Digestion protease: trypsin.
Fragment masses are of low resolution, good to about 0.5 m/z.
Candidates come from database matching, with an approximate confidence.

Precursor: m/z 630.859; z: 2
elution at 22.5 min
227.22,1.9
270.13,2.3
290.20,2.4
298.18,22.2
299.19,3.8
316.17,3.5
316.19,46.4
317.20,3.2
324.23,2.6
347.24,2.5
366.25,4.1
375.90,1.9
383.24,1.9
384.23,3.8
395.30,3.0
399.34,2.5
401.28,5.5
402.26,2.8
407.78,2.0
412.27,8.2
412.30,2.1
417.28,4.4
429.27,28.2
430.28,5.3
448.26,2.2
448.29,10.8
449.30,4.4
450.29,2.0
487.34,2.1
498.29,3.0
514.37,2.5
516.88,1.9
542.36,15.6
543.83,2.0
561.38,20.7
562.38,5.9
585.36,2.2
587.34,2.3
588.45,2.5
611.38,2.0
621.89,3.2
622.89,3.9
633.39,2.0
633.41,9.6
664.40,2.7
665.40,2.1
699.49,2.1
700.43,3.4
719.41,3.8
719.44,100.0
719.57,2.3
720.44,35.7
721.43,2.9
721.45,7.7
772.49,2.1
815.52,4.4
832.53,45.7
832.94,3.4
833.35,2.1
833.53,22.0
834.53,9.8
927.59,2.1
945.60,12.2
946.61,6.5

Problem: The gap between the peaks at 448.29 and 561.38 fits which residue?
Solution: That is a gap of 113.09, so it matches leucine or isoleucine (L/I) (residue mass 113.08).

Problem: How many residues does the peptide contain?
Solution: 12 residues long.

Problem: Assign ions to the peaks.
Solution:
  298.18 b3-H2O+
  316.19 b3+
  347.24 y3+
  401.28 a4+
  412.27 b4-NH3+
  429.27 b4+
  448.29 y4+
  449.30 y4+ M+1
  514.37 a5+
  542.36 b5+
  561.38 y5+
  562.38 y5+ M+1
  611.38 b6-H2O+
  700.43 b7+
  719.44 y7+
  815.52 y8-NH3+
  832.53 y8+
  927.59 y9-H2O+
  945.60 y9+
  946.61 y9+ M+1

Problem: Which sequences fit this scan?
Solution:
1. DSLLLSALTTAR - very high

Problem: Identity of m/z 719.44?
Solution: The peak at m/z 719.44 is y7+: the last 7 residues (SALTTAR), charge 1+.

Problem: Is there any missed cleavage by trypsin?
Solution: Missed cleavages: none.

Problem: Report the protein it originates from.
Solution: N-glycosylation protein EOS1 (EOS1, P53938), residues 121 to 132.

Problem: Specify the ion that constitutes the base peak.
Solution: The peak at m/z 719.44 is the ion y7+, which here means the last 7 residues (SALTTAR), charge 1+.